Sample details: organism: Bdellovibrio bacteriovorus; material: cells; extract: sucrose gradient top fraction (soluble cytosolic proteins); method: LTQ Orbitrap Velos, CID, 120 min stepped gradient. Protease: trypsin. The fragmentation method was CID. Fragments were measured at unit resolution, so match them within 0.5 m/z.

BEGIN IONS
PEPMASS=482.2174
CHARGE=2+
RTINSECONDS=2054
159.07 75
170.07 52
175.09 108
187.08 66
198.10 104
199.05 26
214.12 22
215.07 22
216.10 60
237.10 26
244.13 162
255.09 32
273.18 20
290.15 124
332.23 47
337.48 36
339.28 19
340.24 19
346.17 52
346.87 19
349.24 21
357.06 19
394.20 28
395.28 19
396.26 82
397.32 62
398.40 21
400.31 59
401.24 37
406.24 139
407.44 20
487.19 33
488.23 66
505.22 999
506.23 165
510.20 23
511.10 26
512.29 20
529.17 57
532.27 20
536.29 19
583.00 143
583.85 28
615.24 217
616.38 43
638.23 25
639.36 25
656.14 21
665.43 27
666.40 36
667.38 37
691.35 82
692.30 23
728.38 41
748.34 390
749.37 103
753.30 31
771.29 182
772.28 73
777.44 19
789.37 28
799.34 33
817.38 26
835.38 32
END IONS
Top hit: QSGWSQDR
Est. probability: 99%
Mods: none
Molecular formula: C39H58N14O15
Monoisotopic mass: 962.4206 Da
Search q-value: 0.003
Order taken from the database: S5-Q6
Marked peaks: 175.09 -> y1 +R; 290.15 -> y2 +D; 505.22 -> y4 +SQ; 691.35 -> y5 +W; 346.17 -> y5²⁺; 748.34 -> y6 +G; 835.38 -> y7 +S; 216.10 -> b2 +QS; 789.37 -> b7; 487.19 -> y4-H2O; 488.23 -> y4-NH3; 244.13 -> y4-H2O²⁺; 817.38 -> y7-H2O; 198.10 -> b2-H2O; 255.09 -> b3-H2O; 529.17 -> b5-NH3; 771.29 -> b7-H2O; 159.07 -> Imm-W; 506.23 -> y4 M+1; 692.30 -> y5 M+1; 749.37 -> y6 M+1